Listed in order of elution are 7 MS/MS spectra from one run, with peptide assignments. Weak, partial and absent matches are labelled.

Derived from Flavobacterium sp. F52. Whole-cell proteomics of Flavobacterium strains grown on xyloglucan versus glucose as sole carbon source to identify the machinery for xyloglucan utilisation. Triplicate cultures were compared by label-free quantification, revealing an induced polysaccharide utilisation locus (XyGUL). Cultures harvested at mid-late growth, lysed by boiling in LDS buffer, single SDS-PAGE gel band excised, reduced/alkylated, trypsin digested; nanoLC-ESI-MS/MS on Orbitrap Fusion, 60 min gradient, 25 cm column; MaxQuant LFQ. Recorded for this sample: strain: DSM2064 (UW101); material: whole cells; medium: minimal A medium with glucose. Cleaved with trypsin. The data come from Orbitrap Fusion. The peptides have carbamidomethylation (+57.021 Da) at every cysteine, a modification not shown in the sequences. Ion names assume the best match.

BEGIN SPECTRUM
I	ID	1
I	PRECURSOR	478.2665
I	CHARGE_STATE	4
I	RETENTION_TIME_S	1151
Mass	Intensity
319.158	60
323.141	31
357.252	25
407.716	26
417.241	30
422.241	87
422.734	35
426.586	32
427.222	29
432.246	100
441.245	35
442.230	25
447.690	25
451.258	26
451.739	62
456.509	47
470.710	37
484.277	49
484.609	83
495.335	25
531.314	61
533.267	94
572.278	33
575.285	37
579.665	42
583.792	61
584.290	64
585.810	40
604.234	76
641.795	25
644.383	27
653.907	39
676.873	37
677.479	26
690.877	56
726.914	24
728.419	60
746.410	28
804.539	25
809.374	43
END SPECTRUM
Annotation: 432.246 y4, 604.234 b5, 531.314 y5, 319.158 y3, 456.509 y16^4, 653.907 y12^2
Peptide: SSHYEAPIRKPLVIGDK
Confidence: high

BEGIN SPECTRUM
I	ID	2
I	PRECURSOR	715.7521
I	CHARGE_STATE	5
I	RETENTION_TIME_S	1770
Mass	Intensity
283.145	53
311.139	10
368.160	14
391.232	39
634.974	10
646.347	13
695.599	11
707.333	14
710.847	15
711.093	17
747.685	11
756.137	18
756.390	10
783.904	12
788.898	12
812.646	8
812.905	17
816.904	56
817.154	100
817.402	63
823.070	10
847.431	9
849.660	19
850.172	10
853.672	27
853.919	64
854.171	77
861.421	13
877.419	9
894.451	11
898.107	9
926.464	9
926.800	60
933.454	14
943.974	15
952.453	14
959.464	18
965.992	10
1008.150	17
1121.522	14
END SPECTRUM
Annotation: 817.402 y14-NH3^2, 926.800 y24^3, 816.904 y14-H2O^2, 283.145 a2, 391.232 y3, 894.451 y23^3, 747.685 y19^3, 634.974 y16^3, 311.139 b2, 823.070 y21^3
Peptide: YFDENKPTLLLNSHHDTVRPNQAYTNDPFK
Confidence: low

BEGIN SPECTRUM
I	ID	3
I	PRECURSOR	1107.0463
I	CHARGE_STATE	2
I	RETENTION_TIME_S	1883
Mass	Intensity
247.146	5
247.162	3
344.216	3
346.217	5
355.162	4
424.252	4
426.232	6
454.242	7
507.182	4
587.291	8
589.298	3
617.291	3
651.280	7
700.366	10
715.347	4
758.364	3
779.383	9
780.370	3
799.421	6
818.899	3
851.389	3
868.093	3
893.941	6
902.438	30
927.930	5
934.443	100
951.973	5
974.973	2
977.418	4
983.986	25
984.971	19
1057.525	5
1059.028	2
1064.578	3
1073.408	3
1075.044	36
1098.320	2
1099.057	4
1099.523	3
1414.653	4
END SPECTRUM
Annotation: 934.443 y16^2, 1075.044 p-CH4SO^2, 983.986 y17^2, 700.366 b7, 779.383 y6, 587.291 y5-CH4SO, 651.280 y5, 799.421 b8, 247.146 b2, 346.217 b3, 1057.525 y18^2, 1414.653 y11, 355.162 int PAGE, 617.291 y10-H2O^2, 974.973 y17-H2O^2
Peptide: VFVPAGEVYTEEIKNSQM[+15.9949]R
Confidence: high

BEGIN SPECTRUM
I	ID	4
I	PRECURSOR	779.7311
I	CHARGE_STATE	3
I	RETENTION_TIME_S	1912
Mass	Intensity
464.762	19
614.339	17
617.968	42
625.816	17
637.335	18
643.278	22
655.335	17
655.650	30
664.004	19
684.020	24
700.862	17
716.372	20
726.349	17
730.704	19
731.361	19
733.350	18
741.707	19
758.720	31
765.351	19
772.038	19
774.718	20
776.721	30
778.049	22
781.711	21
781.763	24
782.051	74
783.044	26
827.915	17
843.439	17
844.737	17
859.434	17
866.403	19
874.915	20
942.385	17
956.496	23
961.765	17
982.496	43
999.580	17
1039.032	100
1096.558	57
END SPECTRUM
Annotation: 1039.032 b18^2, 982.496 b17^2, 843.439 b7
Peptide: FPQNKDIIINSEAEHNLINQ
Confidence: low

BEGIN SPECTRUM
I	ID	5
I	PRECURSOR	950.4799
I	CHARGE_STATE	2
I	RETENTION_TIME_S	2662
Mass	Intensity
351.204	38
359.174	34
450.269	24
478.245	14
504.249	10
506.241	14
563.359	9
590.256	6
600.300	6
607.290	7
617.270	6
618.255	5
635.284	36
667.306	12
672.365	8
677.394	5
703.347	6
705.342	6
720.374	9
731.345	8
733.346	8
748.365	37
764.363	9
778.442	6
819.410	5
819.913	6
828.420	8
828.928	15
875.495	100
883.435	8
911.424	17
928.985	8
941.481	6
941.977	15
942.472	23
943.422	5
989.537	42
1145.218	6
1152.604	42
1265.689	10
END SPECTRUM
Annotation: 875.495 y8, 989.537 y9, 1152.604 y10, 351.204 y3, 748.365 b6, 635.284 b5, 359.174 b3, 450.269 y4, 942.472 p-NH3^2+i, 911.424 b7, 828.928 y14^2+i, 941.977 p-NH3^2, 506.241 b4, 478.245 a4, 1265.689 y11, 720.374 a6, 563.359 y5, 731.345 b6-NH3, 828.420 y14^2, 672.365 int PTNLVF, 883.435 a7, 607.290 a5, 941.481 p-H2O^2, 819.913 y14-NH3^2, 778.442 y7, 617.270 b5-H2O, 677.394 y6, 819.410 y14-H2O^2, 618.255 b5-NH3
Peptide: MLNFELYNPTNLVFGK
Confidence: very high

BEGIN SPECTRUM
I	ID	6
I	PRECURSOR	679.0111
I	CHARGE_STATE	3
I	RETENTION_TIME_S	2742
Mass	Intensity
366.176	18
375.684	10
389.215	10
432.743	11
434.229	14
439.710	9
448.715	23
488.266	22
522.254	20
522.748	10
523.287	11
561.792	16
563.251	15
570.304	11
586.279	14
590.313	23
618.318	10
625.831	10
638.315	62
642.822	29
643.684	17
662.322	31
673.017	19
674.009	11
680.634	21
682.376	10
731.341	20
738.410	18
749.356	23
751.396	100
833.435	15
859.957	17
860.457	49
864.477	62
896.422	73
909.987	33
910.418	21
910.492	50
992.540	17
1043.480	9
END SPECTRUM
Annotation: 751.396 y6, 896.422 b7, 864.477 y7, 638.315 y5, 662.322 b5, 642.822 b10^2, 749.356 b6, 448.715 b7^2, 488.266 y8-NH3^2, 522.254 b8^2, 731.341 b6-H2O, 673.017 p-H2O^3, 366.176 b6-H2O^2, 992.540 y8, 561.792 y9-NH3^2, 563.251 b4, 586.279 b9^2, 432.743 y7^2, 523.287 y4, 570.304 y9^2, 389.215 int FQL, 1043.480 b8, 439.710 b7-H2O^2
Peptide: RDQYVSFFQLLDQFTK
Confidence: very high

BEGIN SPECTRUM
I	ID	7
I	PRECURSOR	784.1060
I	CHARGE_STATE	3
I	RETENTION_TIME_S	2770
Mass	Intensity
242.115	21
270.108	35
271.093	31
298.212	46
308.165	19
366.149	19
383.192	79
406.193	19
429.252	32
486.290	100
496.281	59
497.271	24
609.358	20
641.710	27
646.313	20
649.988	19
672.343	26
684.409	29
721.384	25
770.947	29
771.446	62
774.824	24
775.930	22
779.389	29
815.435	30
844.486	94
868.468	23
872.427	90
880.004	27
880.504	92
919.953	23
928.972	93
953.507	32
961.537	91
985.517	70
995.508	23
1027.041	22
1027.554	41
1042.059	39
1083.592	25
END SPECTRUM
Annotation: 486.290 y4, 844.486 y15^2, 961.537 y17^2, 298.212 b3, 429.252 b4, 770.947 y14^2, 880.004 y16^2, 1083.592 y19^2, 1027.041 y18^2, 366.149 int MYA
Peptide: ALLMYAFSNAVIESIKIPELK
Confidence: high